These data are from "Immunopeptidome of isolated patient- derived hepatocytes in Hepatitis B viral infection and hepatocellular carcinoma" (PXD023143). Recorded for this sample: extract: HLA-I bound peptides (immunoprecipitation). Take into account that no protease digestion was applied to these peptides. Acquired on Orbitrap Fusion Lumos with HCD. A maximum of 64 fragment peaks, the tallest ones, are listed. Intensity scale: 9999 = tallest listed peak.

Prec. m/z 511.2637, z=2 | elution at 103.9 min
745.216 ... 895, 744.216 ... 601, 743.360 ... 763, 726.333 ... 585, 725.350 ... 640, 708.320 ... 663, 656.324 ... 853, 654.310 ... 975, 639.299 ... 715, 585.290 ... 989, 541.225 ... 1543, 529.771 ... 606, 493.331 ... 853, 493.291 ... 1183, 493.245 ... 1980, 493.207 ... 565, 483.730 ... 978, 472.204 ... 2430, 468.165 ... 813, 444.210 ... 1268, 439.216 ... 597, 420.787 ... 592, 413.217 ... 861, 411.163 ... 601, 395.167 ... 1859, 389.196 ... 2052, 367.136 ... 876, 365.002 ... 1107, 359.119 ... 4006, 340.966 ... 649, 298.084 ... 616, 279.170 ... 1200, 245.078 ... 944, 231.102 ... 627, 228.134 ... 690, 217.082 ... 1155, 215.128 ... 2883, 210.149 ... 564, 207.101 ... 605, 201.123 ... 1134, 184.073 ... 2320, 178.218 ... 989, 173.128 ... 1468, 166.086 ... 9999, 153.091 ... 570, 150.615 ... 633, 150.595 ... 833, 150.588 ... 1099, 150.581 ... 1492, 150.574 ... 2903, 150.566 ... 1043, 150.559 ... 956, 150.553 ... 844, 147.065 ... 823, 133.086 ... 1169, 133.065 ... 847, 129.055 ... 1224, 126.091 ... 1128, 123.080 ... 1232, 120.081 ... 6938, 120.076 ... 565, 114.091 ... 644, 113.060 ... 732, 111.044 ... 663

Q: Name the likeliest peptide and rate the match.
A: DENILASIF
How sure: 0.99

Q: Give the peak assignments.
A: y1 166.086, Imm-F 120.081, b3 359.119, b4 472.204, a4 444.210, y2 279.170, a2 217.082, b5 585.290, b2 245.078, b6 656.324, b7 743.360, b6-NH3 639.299, b7-H2O 725.350, b7-NH3 726.333

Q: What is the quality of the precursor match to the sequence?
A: The calculated m/z comes out at 511.2637, for an error of +0.1 ppm.

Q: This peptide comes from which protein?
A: Type II inositol 1,4,5-trisphosphate 5-phosphatase (INPP5B, P32019), residues 951 to 959.

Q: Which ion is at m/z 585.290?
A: The signal at m/z 585.290 is annotated b5: the first 5 residues (DENIL), charge 1+.